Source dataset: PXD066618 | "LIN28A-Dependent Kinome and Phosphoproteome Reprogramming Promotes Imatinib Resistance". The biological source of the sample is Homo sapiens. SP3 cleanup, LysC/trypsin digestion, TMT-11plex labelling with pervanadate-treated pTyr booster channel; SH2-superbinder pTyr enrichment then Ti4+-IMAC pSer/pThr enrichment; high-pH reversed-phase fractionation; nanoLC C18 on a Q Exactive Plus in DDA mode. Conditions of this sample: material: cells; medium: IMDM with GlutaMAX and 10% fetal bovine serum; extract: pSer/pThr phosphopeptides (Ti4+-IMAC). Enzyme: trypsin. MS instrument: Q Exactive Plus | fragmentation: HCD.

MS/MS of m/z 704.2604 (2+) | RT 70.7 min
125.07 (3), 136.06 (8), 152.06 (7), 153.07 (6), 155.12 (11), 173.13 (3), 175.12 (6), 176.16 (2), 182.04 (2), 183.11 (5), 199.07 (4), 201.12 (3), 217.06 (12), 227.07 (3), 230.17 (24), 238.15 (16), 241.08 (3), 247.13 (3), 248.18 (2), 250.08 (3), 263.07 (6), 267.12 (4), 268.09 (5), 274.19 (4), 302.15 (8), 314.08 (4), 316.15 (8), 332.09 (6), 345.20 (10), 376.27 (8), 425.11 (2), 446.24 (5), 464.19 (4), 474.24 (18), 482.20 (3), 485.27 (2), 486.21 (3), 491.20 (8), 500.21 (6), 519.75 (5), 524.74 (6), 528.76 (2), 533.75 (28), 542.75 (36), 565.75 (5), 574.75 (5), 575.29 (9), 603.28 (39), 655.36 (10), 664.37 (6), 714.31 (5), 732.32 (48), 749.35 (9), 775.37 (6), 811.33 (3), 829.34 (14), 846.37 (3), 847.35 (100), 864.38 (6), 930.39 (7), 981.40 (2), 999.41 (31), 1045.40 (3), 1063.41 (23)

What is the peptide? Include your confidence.
[+229.1629]-DEEEDM[+15.9949]S[+79.9663]LD (secure, 99%)

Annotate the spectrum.
y_2+ 247.13, b_1+ 345.20, b_2+ 474.24, b_3+ 603.28, b_4+ 732.32, b_5+ 847.35, y_3-H3PO4+ 316.15, b_4-H2O+ 714.31, b_5-H2O+ 829.34, b_6-CH4SO+ 930.39, b_7-H3PO4+ 1063.41, a_2+ 446.24, a_3+ 575.29, internal-DM[+15.9949] 263.07, cleaved tag 230.17

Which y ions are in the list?
y2.